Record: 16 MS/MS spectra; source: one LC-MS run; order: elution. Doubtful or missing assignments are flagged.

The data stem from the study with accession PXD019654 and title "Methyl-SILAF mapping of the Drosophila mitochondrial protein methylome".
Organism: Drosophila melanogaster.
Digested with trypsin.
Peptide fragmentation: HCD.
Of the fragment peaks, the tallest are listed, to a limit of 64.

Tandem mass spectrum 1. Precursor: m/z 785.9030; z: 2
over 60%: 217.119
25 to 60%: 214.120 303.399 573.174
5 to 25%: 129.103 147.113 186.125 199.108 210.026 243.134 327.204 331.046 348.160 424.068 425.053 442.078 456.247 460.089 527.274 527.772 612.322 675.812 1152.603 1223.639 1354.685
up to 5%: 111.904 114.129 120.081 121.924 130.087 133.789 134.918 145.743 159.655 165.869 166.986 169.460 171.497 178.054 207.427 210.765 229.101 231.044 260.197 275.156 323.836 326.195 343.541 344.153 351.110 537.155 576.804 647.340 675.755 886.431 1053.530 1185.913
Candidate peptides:
1. KTDVTHTQAAVAMPT, probability 0.75
2. other, probability 0.25
Measured neutral mass: 1569.791 Da
Peak annotations:
199.108 y2-H2O
217.119 y2
348.160 y3
527.274 b10^2
527.772 b10^2+i
576.804 b11^2
612.322 b12^2
1053.530 b10
1152.603 b11
1223.639 b12
1354.685 b13

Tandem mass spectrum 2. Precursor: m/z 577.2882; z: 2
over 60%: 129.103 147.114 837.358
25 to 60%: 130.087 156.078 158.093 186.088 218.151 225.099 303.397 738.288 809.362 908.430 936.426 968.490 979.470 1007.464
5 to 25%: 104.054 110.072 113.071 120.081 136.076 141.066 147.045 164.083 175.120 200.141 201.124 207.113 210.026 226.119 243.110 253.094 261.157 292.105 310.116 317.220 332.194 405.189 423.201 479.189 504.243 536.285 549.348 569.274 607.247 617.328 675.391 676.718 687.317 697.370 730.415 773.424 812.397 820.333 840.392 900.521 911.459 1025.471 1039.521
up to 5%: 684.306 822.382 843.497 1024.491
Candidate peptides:
1. NAGVDGAMVVAK and a sodium ion in place of a proton (+21.982 Da), position not fixed by the fragments, probability 0.90
Measured neutral mass: 1152.562 Da
Peak annotations:
104.054 immonium M
129.103 y1-H2O
130.087 y1-NH3
147.114 y1
158.093 a2
186.088 b2
200.141 y2-H2O
201.124 y2-NH3
218.151 y2
225.099 b3-H2O
243.110 b3
317.220 y3
479.189 b5
607.247 b7
675.391 y7
738.288 b8
809.362 a9
812.397 y8
820.333 b9-NH3
837.358 b9
908.430 a10
911.459 y9
936.426 b10
968.490 y10
979.470 a11
1007.464 b11
1039.521 y11

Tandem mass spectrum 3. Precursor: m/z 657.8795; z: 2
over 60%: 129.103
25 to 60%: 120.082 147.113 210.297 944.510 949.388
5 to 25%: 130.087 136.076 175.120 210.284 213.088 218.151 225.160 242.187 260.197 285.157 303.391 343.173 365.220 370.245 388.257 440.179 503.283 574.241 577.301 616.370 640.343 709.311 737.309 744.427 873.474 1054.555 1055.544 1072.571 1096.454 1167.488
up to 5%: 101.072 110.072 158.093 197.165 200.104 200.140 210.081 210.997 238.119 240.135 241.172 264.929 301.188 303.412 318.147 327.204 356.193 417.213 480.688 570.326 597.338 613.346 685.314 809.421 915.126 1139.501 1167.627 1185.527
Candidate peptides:
1. LKQAEGAIDGALK as its M+1 isotope, probability 0.99
Calculated mass: 1312.7351 Da | Bond coverage: 9 of 12 | Measured neutral mass: 1313.744 Da (M+1 peak)
Peak annotations:
101.072 immonium Q
129.103 y1-H2O
130.087 y1-NH3
147.113 y1
225.160 b2-NH3
242.187 b2
260.197 y2
370.245 b3
388.257 y4
503.283 y5
570.326 b5
616.370 y6
744.427 y8
873.474 y9
944.510 y10
1054.555 b11
1055.544 y11-NH3
1072.571 y11

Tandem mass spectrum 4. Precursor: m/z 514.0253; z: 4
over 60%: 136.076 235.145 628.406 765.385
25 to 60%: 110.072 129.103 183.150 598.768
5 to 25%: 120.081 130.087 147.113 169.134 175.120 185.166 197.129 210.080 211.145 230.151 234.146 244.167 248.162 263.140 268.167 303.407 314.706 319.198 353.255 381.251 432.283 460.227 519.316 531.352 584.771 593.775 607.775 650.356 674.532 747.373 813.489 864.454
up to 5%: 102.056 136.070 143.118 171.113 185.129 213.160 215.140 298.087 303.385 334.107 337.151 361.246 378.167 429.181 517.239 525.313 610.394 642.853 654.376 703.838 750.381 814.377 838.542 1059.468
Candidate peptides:
1. ENKYGAHNYHPLPVALTK as its M+1 isotope, probability 0.90
Calculated mass: 2051.0589 Da | Bond coverage: 7 of 17 | Protein match: Ornithine aminotransferase, mitochondrial (Oat, Q9VW26) | Location: 41-58 | Measured neutral mass: 2052.072 Da (M+1 peak)
Peak annotations:
102.056 a1
110.072 immonium H
129.103 y1-H2O
130.087 y1-NH3
136.076 immonium Y
147.113 y1
230.151 y2-H2O
248.162 y2
268.167 int(PVA)
314.706 y6^2
361.246 y3
381.251 int(LPVA)
432.283 y4
517.239 b4-H2O
531.352 y5
598.768 b10-H2O^2
607.775 b10^2
610.394 y6-H2O
628.406 y6
703.838 b12-H2O^2
838.542 y8
1059.468 b9-H2O

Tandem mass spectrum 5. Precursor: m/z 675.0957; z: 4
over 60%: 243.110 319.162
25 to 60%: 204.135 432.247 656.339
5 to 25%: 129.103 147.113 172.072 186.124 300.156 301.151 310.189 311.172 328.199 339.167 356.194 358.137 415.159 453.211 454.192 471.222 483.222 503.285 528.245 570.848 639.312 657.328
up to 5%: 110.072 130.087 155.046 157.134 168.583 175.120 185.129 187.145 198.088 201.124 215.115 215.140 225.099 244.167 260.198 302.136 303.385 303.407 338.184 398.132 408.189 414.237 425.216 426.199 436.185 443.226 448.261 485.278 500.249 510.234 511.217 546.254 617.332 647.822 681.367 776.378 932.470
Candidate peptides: no reliable match
Measured neutral mass: 2696.354 Da

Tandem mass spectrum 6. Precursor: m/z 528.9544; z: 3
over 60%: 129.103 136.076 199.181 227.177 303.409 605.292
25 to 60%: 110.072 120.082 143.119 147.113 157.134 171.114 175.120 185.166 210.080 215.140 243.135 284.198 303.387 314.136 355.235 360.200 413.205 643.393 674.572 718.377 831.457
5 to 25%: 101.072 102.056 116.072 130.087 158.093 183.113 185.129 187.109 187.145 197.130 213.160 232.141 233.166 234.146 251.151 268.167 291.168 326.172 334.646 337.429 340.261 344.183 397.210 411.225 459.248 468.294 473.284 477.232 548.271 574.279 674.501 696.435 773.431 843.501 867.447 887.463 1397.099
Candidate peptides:
1. AVIAVDQDELGIQGR as its M+1 isotope, probability 0.99
Calculated mass: 1582.8315 Da | Bond coverage: 9 of 14 | Protein match: Alpha-galactosidase (CT24026, Q7K127) | Location: 308-322 | Measured neutral mass: 1583.841 Da (M+1 peak)
Peak annotations:
101.072 immonium Q
102.056 immonium E
143.119 a2
158.093 y1-NH3
171.114 b2
175.120 y1
232.141 y2
284.198 b3
355.235 b4
360.200 y3
473.284 y4
643.393 y6
887.463 y8

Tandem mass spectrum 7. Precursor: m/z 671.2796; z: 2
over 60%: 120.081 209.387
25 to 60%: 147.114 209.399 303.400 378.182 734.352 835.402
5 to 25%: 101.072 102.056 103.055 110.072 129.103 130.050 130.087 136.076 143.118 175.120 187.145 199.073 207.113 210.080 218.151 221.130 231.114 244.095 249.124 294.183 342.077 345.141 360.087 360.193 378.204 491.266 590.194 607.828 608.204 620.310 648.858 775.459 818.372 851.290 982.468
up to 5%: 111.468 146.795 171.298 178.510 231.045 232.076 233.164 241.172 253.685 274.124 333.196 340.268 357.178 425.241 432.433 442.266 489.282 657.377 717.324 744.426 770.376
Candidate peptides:
1. C(pyrocam)SEFTNEIC(cam)AK, probability 0.75
2. other, probability 0.25
Measured neutral mass: 1340.545 Da
Peak annotations:
102.056 immonium E
120.081 immonium F
129.103 y1-H2O
130.087 y1-NH3
147.114 y1
218.151 y2
221.130 int(FT-CO)
231.045 b2
231.114 int(FT-H2O)
232.076 int(C(cam)A)
244.095 int(NE)
249.124 int(FT)
274.124 int(IC(cam))
342.077 b3-H2O
345.141 int(TNE)
357.178 int(NEI)
360.087 b3
378.182 y3
491.266 y4
590.194 b5-H2O
608.204 b5
620.310 y5
717.324 y6-NH3
734.352 y6
818.372 y7-NH3
835.402 y7
851.290 b7
982.468 y8

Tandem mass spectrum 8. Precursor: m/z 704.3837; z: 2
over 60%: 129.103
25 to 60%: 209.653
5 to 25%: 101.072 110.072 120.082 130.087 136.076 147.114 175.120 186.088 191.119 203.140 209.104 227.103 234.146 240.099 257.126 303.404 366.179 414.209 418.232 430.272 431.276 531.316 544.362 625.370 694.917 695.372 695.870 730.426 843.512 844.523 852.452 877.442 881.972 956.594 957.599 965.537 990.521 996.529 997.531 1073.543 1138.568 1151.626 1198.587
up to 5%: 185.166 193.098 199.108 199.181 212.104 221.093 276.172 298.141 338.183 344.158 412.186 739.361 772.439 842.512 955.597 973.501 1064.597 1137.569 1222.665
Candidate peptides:
1. QGASVILADLPSSK + a sodium ion in place of a proton (+21.982 Da) (site open), probability 0.90
Protein match: 3-hydroxyacyl-CoA dehydrogenase type-2 (scu, O18404) | Location: 27-40 | Measured neutral mass: 1406.753 Da
Peak annotations:
101.072 a1
129.103 y1-H2O
130.087 y1-NH3
147.114 y1
186.088 b2
234.146 y2
240.099 b3-NH3
257.126 b3
344.158 b4
418.232 y4
531.316 y5
695.372 p-H2O^2
695.870 p-NH3^2
739.361 y7
852.452 y8
877.442 b9
965.537 y9
973.501 b10-NH3
990.521 b10
1064.597 y10
1151.626 y11
1222.665 y12

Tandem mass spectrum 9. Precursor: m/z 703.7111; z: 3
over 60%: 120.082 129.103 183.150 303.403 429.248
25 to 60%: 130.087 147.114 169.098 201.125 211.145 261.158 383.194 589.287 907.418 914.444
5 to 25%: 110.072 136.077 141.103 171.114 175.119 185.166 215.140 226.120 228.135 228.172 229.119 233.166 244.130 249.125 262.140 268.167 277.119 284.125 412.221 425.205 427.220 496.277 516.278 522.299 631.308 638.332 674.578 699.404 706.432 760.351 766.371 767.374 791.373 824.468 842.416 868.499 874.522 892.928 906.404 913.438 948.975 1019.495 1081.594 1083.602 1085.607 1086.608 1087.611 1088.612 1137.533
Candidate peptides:
1. TLSGARLTSRSM(ox)DALALAEK as its M+2 isotope, probability 0.40
2. other, probability 0.60
Measured neutral mass: 2108.111 Da (M+2 peak)
Peak annotations:
129.103 y1-H2O
130.087 y1-NH3
147.114 y1
215.140 b2
412.221 b5-H2O
522.299 b10^2
699.404 b7

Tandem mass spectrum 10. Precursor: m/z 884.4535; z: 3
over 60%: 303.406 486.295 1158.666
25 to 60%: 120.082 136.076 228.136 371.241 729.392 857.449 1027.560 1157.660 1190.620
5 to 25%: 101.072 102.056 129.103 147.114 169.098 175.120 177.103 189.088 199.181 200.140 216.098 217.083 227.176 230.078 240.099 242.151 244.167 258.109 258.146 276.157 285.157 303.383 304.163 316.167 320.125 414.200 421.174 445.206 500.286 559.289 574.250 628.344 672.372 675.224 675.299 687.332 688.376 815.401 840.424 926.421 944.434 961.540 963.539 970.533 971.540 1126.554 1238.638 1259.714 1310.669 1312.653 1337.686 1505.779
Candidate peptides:
1. TSQQELQELSPAFYGLQTQEPVR as its M+2 isotope, probability 0.99
Calculated mass: 2648.3082 Da | Bond coverage: 17 of 22 | Protein match: Probable 2-oxoadipate dehydrogenase complex component E1 homolog (Oadh, Q9VA02) | Location: 80-102 | Measured neutral mass: 2650.339 Da (M+2 peak)
Peak annotations:
101.072 immonium Q
102.056 immonium E
120.082 immonium F
136.076 immonium Y
175.120 y1
189.088 b2
316.167 int(PAF)
371.241 y3
445.206 b4
500.286 y4
574.250 b5
628.344 y5
687.332 b6
729.392 y6
815.401 b7
840.424 y7-NH3
857.449 y7
926.421 b8-H2O
944.434 b8
970.533 y8
971.540 y8+i
1027.560 y9
1126.554 b10-H2O
1190.620 y10
1312.653 b12
1337.686 y11
1505.779 y13

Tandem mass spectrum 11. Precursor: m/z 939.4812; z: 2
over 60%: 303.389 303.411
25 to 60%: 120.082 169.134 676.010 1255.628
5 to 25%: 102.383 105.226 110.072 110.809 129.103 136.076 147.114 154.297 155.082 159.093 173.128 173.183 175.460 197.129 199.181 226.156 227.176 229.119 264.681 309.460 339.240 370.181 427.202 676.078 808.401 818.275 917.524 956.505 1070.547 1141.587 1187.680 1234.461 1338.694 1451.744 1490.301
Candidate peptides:
1. C(pyrocam)ILGPVNANLELETSHK, probability 0.40
2. other, probability 0.60
Measured neutral mass: 1876.948 Da
Peak annotations:
110.072 immonium H
129.103 y1-H2O
147.114 y1
370.181 b3
427.202 b4
808.401 b8
956.505 y8
1070.547 y9
1141.587 y10
1255.628 y11
1451.744 y13

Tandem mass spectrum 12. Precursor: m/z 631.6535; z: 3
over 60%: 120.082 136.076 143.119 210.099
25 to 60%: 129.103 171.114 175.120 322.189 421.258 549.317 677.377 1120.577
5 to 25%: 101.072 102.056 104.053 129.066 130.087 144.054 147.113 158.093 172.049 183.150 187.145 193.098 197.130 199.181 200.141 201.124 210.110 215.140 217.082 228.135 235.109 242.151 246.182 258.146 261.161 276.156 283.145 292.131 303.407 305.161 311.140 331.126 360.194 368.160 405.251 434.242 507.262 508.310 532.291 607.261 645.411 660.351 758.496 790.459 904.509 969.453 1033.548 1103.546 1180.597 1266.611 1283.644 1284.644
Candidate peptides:
1. GLAGYFYSENLQQVFR as its M+1 isotope, probability 0.99
Calculated mass: 1890.9264 Da | Bond coverage: 12 of 15 | Protein match: Succinate-semialdehyde dehydrogenase (Ssadh, Q9VBP6) | Location: 436-451 | Measured neutral mass: 1891.939 Da (M+1 peak)
Peak annotations:
101.072 immonium Q
102.056 immonium E
120.082 immonium F
129.066 int(AG)
136.076 immonium Y
143.119 a2
158.093 y1-NH3
171.114 b2
175.120 y1
200.141 int(NL-CO)
217.082 int(SE)
228.135 int(NL)
242.151 b3
283.145 int(YF-CO)
292.131 int(AGY)
305.161 y2-NH3
311.140 int(YF)
322.189 y2
331.126 int(SEN)
368.160 int(GYF)
421.258 y3
532.291 y4-NH3
549.317 y4
660.351 y5-NH3
677.377 y5
790.459 y6
904.509 y7
1033.548 y8
1103.546 y9-NH3
1120.577 y9
1266.611 y10-NH3
1283.644 y10
1284.644 y10+i

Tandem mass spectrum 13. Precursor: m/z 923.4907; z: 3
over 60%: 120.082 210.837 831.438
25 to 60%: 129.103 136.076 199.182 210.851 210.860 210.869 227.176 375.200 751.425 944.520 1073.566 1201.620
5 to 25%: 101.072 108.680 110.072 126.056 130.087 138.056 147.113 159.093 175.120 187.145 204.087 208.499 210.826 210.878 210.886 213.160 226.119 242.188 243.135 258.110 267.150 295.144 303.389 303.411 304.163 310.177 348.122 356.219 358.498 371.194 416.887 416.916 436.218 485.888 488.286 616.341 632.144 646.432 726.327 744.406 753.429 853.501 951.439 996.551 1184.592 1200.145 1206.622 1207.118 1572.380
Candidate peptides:
1. ILEPMRLPEGDTTLQEISQQLAER as its M+1 isotope, probability 0.99
Calculated mass: 2766.4222 Da | Bond coverage: 13 of 23 | Protein match: GM14286p (Pdp, Q9W3Q1) | Location: 371-394 | Measured neutral mass: 2767.450 Da (M+1 peak)
Peak annotations:
101.072 immonium Q
175.120 y1
199.182 a2
227.176 b2
304.163 y2
356.219 b3
371.194 int(LQE)
375.200 y3
488.286 y4
616.341 y5
744.406 y6
831.438 y7
853.501 b7
944.520 y8
1073.566 y9
1184.592 y10-NH3
1201.620 y10
1206.622 y21^2
1207.118 y21^2+i

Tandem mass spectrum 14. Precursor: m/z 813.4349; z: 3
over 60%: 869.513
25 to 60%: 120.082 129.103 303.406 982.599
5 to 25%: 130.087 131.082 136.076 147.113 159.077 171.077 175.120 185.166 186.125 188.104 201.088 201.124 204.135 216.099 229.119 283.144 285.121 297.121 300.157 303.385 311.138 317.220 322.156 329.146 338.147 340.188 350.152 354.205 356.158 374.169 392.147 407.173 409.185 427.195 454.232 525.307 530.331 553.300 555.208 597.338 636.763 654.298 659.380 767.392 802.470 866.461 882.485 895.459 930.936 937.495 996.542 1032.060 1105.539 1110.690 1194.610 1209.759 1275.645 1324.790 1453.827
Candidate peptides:
1. ASNTAEVYFEDVKIPIENVLGK as its M+2 isotope, probability 0.99
Calculated mass: 2435.2584 Da | Bond coverage: 15 of 21 | Measured neutral mass: 2437.283 Da (M+2 peak)
Peak annotations:
120.082 immonium F
129.103 y1-H2O
130.087 y1-NH3
131.082 a2
136.076 immonium Y
147.113 y1
159.077 b2
186.125 y2-H2O
188.104 int(NT-CO)
201.088 int(AE)
201.124 int(EV-CO)
204.135 y2
216.099 int(NT)
229.119 int(EV)
283.144 int(YF-CO)
300.157 int(AEV)
311.138 int(YF)
317.220 y3
340.188 int(PIE)
356.158 b4-H2O
374.169 b4
392.147 int(FED)
427.195 b5-H2O
454.232 int(PIEN)
530.331 y5
553.300 int(PIENV)
555.208 int(YFED)
659.380 y6
869.513 y8
882.485 y15^2
982.599 y9
996.542 y17^2
1032.060 y18^2
1110.690 y10
1209.759 y11
1324.790 y12
1453.827 y13

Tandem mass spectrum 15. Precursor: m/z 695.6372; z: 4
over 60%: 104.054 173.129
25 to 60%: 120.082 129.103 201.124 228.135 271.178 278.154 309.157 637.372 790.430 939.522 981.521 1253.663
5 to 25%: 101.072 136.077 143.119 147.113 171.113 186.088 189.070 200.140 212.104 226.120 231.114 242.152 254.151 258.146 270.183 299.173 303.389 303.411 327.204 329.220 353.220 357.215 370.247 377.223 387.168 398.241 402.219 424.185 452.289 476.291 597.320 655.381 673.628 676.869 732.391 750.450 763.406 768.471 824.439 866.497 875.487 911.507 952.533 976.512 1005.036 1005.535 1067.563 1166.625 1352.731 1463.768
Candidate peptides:
1. TVGVLGAGLMGAGIVQVSVDKGYQVVMK as its M+3 isotope, probability 0.99
Calculated mass: 2775.5027 Da | Bond coverage: 18 of 27 | Protein match: Trifunctional enzyme subunit alpha, mitochondrial (Mtpalpha, Q9V397) | Location: 375-402 | Measured neutral mass: 2778.520 Da (M+3 peak)
Peak annotations:
101.072 immonium Q
104.054 immonium M
129.103 y1-H2O
136.077 immonium Y
143.119 int(LG-CO)
147.113 y1
171.113 int(LG)
173.129 a2
186.088 int(GAG)
189.070 int(MG)
200.140 int(VQ-CO)
201.124 b2
228.135 int(VQ)
242.152 int(LGA)
258.146 b3
270.183 int(GVL)
278.154 y2
299.173 int(LGAG)
327.204 int(VQV)
329.220 a4
357.215 b4
377.223 y3
398.241 int(GIVQ)
452.289 b5-H2O
476.291 y4
637.372 b8-H2O
655.381 b8
676.869 y12^2
732.391 y13-NH3^2
750.450 b9-H2O
768.471 b9
790.430 y14^2
824.439 y7
875.487 y16^2
939.522 y18^2
952.533 y8
1005.036 y19^2
1005.535 y19^2+i
1067.563 y9
1166.625 y10
1253.663 y11
1352.731 y12
1463.768 y13-NH3

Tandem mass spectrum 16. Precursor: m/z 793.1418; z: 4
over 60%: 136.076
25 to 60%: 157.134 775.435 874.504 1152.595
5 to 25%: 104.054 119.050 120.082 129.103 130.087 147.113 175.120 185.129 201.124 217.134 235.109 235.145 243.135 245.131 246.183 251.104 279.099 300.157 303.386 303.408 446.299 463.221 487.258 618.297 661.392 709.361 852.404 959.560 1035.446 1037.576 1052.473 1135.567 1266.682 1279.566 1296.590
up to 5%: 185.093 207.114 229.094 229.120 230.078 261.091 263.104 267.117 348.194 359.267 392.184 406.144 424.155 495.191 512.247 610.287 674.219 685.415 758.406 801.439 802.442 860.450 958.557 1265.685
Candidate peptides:
1. ALYDFVDNNPFIEMYAIDYVNNTSIVK as its M+1 isotope, probability 0.99
Calculated mass: 3167.5162 Da | Bond coverage: 17 of 26 | Protein match: GM14349p (anon-WO0153538.36, Q9VAC1) | Location: 315-341 | Measured neutral mass: 3168.538 Da (M+1 peak)
Peak annotations:
104.054 immonium M
120.082 immonium F
129.103 y1-H2O
130.087 y1-NH3
136.076 immonium Y
147.113 y1
157.134 a2
185.129 b2
201.124 int(SI)
207.114 int(YA-CO)
217.134 int(PF-CO)
229.094 int(NN)
229.120 int(ID)
230.078 int(DN)
235.109 int(YA)
243.135 int(IE)
245.131 int(PF)
246.183 y2
251.104 int(YD-CO)
261.091 int(EM)
263.104 int(DF)
279.099 int(YD)
300.157 int(AID)
348.194 b3
359.267 y3
392.184 int(LYD)
406.144 int(EMY-H2O)
424.155 int(EMY)
446.299 y4
463.221 b4
487.258 int(PFIE)
495.191 int(EMYA)
610.287 b5
618.297 int(PFIEM)
661.392 y6
709.361 b6
758.406 y7-NH3
775.435 y7
874.504 y8
1035.446 b9-NH3
1037.576 y9
1052.473 b9
1135.567 y10-NH3
1152.595 y10
1265.685 y11
1266.682 y11+i
1279.566 b11-NH3
1296.590 b11